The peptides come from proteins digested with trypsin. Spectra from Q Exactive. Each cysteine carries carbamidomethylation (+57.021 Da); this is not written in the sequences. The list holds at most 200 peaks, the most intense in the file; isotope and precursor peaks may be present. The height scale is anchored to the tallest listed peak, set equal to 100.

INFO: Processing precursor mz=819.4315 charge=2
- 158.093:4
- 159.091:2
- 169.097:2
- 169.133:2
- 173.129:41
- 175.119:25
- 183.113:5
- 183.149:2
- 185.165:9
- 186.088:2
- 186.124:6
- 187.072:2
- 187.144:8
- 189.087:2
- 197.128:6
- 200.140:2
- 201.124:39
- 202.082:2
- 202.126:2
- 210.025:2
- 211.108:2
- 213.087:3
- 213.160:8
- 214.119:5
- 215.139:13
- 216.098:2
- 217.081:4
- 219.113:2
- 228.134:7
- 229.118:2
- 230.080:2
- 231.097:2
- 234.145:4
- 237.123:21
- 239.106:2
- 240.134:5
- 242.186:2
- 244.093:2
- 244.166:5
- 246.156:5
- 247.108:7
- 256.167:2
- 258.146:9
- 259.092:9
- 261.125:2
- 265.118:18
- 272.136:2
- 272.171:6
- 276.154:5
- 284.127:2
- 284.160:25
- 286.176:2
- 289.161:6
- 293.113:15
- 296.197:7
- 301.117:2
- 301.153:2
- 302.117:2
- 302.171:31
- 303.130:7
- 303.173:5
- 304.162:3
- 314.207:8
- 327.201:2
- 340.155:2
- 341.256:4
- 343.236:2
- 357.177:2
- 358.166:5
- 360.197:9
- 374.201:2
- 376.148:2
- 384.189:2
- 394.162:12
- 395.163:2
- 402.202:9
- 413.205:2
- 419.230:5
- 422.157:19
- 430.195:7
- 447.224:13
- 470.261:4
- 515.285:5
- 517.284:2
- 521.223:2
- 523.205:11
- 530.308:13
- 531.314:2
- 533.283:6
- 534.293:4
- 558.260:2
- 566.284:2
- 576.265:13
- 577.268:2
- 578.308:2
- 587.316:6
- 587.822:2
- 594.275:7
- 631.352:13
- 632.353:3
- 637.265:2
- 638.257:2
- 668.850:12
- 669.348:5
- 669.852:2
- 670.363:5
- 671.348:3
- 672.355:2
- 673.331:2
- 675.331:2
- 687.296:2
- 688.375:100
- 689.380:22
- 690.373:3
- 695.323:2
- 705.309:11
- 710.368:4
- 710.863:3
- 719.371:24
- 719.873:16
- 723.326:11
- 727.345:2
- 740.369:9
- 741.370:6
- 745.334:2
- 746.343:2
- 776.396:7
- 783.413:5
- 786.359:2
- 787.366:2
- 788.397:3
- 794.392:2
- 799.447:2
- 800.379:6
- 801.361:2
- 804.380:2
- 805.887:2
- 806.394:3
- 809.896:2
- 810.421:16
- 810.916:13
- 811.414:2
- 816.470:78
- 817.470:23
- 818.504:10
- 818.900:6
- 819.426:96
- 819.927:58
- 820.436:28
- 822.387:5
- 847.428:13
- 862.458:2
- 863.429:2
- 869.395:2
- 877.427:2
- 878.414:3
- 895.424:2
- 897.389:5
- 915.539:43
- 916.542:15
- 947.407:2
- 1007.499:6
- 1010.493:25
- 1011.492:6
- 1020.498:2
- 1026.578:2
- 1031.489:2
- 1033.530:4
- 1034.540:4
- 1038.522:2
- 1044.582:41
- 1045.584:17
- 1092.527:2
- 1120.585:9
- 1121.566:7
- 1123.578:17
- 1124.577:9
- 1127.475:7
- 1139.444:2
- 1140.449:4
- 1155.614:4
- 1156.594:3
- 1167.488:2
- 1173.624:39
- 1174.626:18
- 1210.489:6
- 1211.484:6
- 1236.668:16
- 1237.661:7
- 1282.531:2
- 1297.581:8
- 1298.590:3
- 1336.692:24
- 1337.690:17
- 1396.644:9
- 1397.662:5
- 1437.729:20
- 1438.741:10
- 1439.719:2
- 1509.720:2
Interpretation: SLTYEQ(+0.98)VKGTGLANR
Confidence in the match: secure, 99%
Modified residues: deamidation on Q6
Precursor error: +3.9 ppm
Intensity explained: 71%
Backbone bonds with an ion: 12 of 14
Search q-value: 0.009
Interpreted peaks: 158.093 (y1-NH3); 173.129 (a2); 175.119 (y1); 183.113 (b2-H2O); 186.088 (int AN); 186.124 (int KG); 187.144 (int LT-CO); 197.128 (int LT-H2O); 201.124 (b2); 202.126 (b2 M+1); 215.139 (int LT); 216.098 (int GTG); 229.118 (int Q(+0.98)V); 231.097 (int EQ(+0.98)-CO); 237.123 (int TY-CO); 247.108 (int TY-H2O); 259.092 (int EQ(+0.98)); 265.118 (int TY); 272.136 (y2-NH3); 284.160 (b3-H2O); 289.161 (y2); 293.113 (int YE); 302.171 (b3); 303.173 (b3 M+1); 360.197 (y3); 376.148 (int TYE-H2O); 394.162 (int TYE); 395.163 (int TYE M+1); 422.157 (int YEQ(+0.98)); 447.224 (b4-H2O); 521.223 (int YEQ(+0.98)V); 523.205 (int TYEQ(+0.98)); 530.308 (y5); 531.314 (y5 M+1); 566.284 (a5); 576.265 (b5-H2O); 577.268 (b5-H2O M+1); 578.308 (y11-H2O++); 587.316 (y11++); 587.822 (y11++ M+1); 594.275 (b5); 631.352 (y6); 632.353 (y6 M+1); 668.850 (y12++); 669.348 (y12++ M+1); 669.852 (y12++ M+2); 670.363 (y7-H2O); 671.348 (y7-NH3); 672.355 (y7-NH3 M+1); 688.375 (y7); 689.380 (y7 M+1); 695.323 (a6); 705.309 (b6-H2O); 710.368 (y13-H2O++); 710.863 (y13-H2O++ M+1); 719.371 (y13++); 719.873 (y13++ M+1); 723.326 (b6); 794.392 (a7); 799.447 (y8-NH3); 804.380 (b7-H2O); 810.421 (precursor-H2O++); 810.916 (precursor-H2O++ M+1); 811.414 (precursor-H2O++ M+2); 816.470 (y8); 817.470 (y8 M+1); 819.426 (precursor++); 819.927 (precursor++ M+1); 820.436 (precursor++ M+2); 822.387 (b7); 915.539 (y9); 916.542 (y9 M+1); 1007.499 (b9); 1026.578 (y10-H2O); 1044.582 (y10); 1045.584 (y10 M+1); 1155.614 (y11-H2O); 1156.594 (y11-NH3); 1173.624 (y11); 1174.626 (y11 M+1); 1336.692 (y12); 1337.690 (y12 M+1); 1437.729 (y13); 1438.741 (y13 M+1)